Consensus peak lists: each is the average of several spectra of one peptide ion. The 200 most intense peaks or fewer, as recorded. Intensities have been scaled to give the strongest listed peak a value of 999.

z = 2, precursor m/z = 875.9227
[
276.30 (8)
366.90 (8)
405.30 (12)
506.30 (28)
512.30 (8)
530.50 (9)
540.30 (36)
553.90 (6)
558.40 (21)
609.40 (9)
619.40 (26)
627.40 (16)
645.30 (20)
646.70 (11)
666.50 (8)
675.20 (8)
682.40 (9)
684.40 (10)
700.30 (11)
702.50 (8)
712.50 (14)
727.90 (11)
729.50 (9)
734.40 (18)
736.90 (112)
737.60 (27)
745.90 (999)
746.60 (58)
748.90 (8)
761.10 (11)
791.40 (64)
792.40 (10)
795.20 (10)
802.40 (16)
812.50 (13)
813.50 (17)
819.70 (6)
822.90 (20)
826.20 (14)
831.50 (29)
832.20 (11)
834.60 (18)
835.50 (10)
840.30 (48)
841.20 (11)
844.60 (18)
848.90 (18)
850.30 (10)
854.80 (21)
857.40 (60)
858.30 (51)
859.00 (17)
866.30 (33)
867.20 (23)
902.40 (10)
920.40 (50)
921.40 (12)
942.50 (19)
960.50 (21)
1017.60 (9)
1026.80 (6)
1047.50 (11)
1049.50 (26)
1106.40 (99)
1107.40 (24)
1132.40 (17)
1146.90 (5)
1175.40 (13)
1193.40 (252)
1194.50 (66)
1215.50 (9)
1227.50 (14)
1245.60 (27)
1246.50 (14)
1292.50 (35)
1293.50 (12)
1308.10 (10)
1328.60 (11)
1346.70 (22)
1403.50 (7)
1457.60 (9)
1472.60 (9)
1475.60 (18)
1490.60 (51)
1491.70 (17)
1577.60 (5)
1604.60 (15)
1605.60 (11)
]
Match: FLPTVSGEEGDLTEEK
How sure: 99%
Modified residues: none | Elemental formula: C76H119N17O30 | Cleavages seen: 10 of 15 | From protein: Uncharacterized protein C13G1.09 (SPBC13G1.09, O60071) | Organism: Schizosaccharomyces pombe | Residues the ladder does not order: F1-L2, P3-T4, G10-D11, E14-K16
Peak identities:
| m/z | ion |
|---|---|
| 506.30 | y4 |
| 619.40 | y5 +L |
| 791.40 | y7 +GD |
| 920.40 | y8 +E |
| 1049.50 | y9 +E |
| 1106.40 | y10 +G |
| 1193.40 | y11 +S |
| 1292.50 | y12 +V |
| 1490.60 | y14 +PT |
| 745.90 | y14²⁺ |
| 558.40 | b5 |
| 831.50 | b8 +SGE |
| 960.50 | b9 +E |
| 1245.60 | b12 +GDL |
| 1346.70 | b13 +T |
| 736.90 | y14-H2O²⁺ |
| 540.30 | b5-H2O |
| 792.40 | y7 isotope |
| 921.40 | y8 isotope |
| 1107.40 | y10 isotope |
| 1194.50 | y11 isotope |
| 1246.50 | b12 isotope |
| 1293.50 | y12 isotope |
| 1491.70 | y14 isotope |

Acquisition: The sample was obtained from Schizosaccharomyces pombe. Acquired with CID fragmentation. The fragment scans are low resolution (about ±0.5 m/z).